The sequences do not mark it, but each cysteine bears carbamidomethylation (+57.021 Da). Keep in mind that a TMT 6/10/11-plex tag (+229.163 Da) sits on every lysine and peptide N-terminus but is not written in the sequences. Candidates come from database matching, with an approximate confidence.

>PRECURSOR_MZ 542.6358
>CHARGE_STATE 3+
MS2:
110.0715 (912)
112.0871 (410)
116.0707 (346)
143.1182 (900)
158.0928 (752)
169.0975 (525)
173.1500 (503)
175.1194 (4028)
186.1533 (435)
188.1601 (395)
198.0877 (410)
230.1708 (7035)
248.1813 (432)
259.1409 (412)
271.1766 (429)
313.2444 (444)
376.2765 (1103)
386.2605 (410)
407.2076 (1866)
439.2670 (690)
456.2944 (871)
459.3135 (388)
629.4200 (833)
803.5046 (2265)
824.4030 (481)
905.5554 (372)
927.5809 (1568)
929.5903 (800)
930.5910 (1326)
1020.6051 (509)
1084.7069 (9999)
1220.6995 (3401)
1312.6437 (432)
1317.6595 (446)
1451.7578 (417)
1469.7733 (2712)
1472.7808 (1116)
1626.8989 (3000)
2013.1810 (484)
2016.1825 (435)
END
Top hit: TKDTLSDMTR [fairly high, 90%]
Modified residues: only the fixed ones; Precursor mass error: -0.3 ppm; Matched intensity: 32%; Cleavages seen: 3 of 9; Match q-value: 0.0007; Order not shown by the fragments: T1-D3, T4-D7, M8-T9
Fragment ions: 175.1194 = y1, 407.2076 = y3, 803.5046 = b3, 1451.7578 = b9, 158.0928 = y1-NH3, 259.1409 = y2-NH3, 112.0871 = imm. R-NH3, 230.1708 = tag ion

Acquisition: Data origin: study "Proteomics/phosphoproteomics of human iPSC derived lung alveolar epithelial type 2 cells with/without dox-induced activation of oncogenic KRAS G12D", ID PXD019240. The sample originates from Homo sapiens. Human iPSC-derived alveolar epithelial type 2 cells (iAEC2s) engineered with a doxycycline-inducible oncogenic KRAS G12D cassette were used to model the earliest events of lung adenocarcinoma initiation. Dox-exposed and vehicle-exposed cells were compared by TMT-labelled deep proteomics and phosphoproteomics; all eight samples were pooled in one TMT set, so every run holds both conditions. Sample conditions: strain: iPSC line with NKX2-1 GFP and SFTPC tdTomato reporters; material: iPSC-derived alveolar epithelial type 2 cells; genotype: doxycycline-inducible KRAS G12D in AAVS1; extract: whole proteome; tmt mix: doxycycline vs vehicle. The enzyme used for digestion was trypsin. The peptides were measured on Q Exactive HF-X. Multiply charged fragments may be listed at their singly charged m/z, since the data were charge-deconvoluted.